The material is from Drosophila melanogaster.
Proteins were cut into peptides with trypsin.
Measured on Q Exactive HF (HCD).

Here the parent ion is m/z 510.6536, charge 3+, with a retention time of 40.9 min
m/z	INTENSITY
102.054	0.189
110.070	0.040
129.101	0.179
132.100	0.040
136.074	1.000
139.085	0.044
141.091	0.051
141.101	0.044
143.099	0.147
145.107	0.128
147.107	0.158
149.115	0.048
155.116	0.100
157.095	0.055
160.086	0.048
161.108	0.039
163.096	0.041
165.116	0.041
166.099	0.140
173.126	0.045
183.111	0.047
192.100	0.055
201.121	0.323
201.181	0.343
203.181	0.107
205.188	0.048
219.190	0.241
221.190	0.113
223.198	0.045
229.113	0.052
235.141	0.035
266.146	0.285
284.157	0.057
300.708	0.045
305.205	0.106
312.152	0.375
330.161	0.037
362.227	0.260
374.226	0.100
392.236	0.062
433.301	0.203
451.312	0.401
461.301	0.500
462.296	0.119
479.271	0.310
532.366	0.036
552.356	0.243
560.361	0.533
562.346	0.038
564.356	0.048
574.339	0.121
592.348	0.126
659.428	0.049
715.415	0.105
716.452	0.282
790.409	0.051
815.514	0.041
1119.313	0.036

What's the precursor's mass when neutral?
1528.939 Da, i.e. (m/z − 1.00728) × 3.

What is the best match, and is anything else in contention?
[iTRAQ8plex]-GVVVGVYTK[iTRAQ8plex] [very strong, 99%]

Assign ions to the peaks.
ion	m/z
y(1)	451.31
y(2)	552.36
y(3)	715.42
b(1)	362.23
b(3)	560.36
b(4)	659.43
b(5)	716.45
b(6)	815.51
a(2)	433.30
a(3)	532.37
immonium Y	136.07
tag ion	305.21